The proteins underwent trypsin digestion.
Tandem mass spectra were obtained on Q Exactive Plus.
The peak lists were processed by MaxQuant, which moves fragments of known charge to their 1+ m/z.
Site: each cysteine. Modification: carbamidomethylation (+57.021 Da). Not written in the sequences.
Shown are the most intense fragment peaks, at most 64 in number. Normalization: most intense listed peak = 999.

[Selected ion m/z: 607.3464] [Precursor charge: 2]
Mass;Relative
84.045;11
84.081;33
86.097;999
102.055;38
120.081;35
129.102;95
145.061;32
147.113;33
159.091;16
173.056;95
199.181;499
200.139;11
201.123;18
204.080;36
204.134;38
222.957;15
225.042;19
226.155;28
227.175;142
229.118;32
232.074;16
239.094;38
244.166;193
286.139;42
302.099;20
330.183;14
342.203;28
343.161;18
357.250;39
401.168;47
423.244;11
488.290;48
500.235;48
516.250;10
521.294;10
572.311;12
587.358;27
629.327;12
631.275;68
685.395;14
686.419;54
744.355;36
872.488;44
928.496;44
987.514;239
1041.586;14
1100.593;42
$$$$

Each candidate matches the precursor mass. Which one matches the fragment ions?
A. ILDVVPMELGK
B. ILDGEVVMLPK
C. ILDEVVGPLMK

ILDGEVVMLPK, candidate B. How many b and y ions does each candidate match? 7 for A, 11 for B and 7 for C.

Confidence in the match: secure
Peaks accounted for:
mz,ion
84.045,E-H2O immonium
84.081,K-NH3 immonium
86.097,L/I immonium
102.055,E immonium
129.102,y1-H2O
145.061,int(DG-CO)
147.113,y1
173.056,int(DG)
199.181,a2
201.123,int(LD-CO)
226.155,y2-H2O
227.175,b2
229.118,int(LD)
244.166,y2
286.139,int(LDG)
302.099,int(DGE)
330.183,int(VVM)
342.203,b3
357.250,y3
401.168,int(DGEV)
488.290,y4
587.358,y5
686.419,y6
872.488,y8
987.514,y9
1100.593,y10